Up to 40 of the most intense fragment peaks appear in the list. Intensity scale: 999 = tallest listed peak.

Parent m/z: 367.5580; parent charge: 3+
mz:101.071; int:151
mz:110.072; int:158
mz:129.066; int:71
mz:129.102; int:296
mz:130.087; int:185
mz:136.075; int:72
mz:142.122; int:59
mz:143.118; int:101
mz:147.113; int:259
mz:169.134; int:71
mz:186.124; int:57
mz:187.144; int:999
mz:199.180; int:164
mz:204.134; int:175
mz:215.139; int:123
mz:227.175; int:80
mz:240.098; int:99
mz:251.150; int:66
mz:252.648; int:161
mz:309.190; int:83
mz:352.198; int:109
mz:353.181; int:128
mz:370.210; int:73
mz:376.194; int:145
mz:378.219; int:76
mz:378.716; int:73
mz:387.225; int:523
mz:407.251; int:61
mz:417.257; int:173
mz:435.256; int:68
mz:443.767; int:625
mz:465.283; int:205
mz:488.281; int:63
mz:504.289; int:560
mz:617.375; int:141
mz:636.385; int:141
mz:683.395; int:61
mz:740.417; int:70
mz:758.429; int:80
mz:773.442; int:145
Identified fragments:
m/z 110.072: imm(H)
m/z 129.102: y1-18
m/z 130.087: y1-17
m/z 136.075: imm(Y)
m/z 147.113: y1
m/z 186.124: y2-18
m/z 187.144: a2
m/z 199.180: int(IL-28)
m/z 204.134: y2
m/z 215.139: b2
m/z 227.175: int(IL)
m/z 251.150: int(LH)
m/z 387.225: y6^2
m/z 407.251: int(LHR)
m/z 435.256: y7-17^2
m/z 443.767: y7^2
m/z 465.283: b4
m/z 636.385: y5
m/z 773.442: y6
Best candidate: TILHRIYGK (prob. 99%)
Molecular formula: C51H85N15O12 | Error: +1.8 ppm | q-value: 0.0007 | Source protein: Serine/threonine-protein phosphatase 2A 56 kDa regulatory subunit (Ppp2r5d, Q7TNL5)

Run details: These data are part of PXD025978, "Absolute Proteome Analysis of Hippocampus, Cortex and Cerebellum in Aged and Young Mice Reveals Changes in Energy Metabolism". The biological material was derived from Mus musculus. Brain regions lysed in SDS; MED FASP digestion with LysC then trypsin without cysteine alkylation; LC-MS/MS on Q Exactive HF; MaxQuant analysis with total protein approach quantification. Conditions of this sample: strain: C57BL/10J; extract: SDS lysate, MED FASP LysC and trypsin digest. The digest was prepared with trypsin. Data were collected with HCD fragmentation on Q Exactive HF.